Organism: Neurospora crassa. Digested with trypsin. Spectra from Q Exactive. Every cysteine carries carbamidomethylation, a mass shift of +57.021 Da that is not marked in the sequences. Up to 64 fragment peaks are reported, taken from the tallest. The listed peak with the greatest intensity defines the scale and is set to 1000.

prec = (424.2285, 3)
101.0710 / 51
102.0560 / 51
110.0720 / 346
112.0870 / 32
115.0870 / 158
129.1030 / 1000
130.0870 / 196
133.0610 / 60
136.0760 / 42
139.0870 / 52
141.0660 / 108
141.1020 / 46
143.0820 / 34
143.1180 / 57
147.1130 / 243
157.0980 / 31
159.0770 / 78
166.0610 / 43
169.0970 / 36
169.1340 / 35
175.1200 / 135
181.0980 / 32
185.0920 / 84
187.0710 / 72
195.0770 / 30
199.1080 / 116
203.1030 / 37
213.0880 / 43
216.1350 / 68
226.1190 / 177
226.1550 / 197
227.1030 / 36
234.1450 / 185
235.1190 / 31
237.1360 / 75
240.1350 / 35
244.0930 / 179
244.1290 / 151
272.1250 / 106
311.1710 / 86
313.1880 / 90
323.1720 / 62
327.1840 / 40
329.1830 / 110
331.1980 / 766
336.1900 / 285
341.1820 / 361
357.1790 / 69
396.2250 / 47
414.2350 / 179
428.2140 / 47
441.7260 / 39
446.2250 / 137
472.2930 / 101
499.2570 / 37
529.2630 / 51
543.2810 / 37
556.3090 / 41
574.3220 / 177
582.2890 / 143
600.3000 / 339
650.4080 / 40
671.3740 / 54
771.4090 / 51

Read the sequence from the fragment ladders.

With a charge of 3+, the precursor at m/z 424.2285 amounts to 1269.664 Da as a neutral molecule.

y series, C-terminal residue first, counted from water plus a proton (19.018):
y1 147.1130: +128.0952 = K
y2 234.1450: +87.0320 = S
y3 331.1980: +97.0530 = P
y4 446.2250: +115.0270 = D
y5 574.3220: +128.0970 = K
y6 671.3740: +97.0520 = P
Intact peptide (MH+) less the final y ion: 599.30 = an unread stretch

We read the b series from the N-terminus, starting from a proton (1.007):
b ion 187.0710: +186.0637 = a gap consistent with W, or A + D, or E + G
b ion 244.0930: +57.0220 = G
b ion 357.1790: +113.0860 = L/I
b ion 600.3000: +243.1210 = a gap consistent with D + K, or R + S

So far the sequence reads [186.0637 Da]GL[243.1210 Da]PKDPSK, with masses in place of the unread parts. Mass does not tell L from I, so L stands for either.

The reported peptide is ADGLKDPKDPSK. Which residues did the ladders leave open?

The gap of 186.0637 is AD, calculated 186.064.
The gap of 243.1210 is KD, calculated 243.122.
Total: 1269.656 Da calculated, 1269.664 Da from the precursor.

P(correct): 99%
Ions assigned: 147.1130 y1+ | 234.1450 y2+ | 331.1980 y3+ | 446.2250 y4+ | 574.3220 y5+ | 671.3740 y6+ | 336.1900 y6++ | 187.0710 b2+ | 244.0930 b3+ | 357.1790 b4+ | 600.3000 b6+ | 129.1030 y1-H2O+ | 130.0870 y1-NH3+ | 216.1350 y2-H2O+ | 313.1880 y3-H2O+ | 157.0980 y3-H2O++ | 428.2140 y4-H2O+ | 556.3090 y5-H2O+ | 327.1840 y6-H2O++ | 582.2890 b6-H2O+ | 159.0770 a2+ | 329.1830 a4+ | 185.0920 internal PS | 213.0880 internal DP | 226.1550 internal PK | 244.1290 internal KD | 341.1820 internal KDP | 414.2350 internal DGLK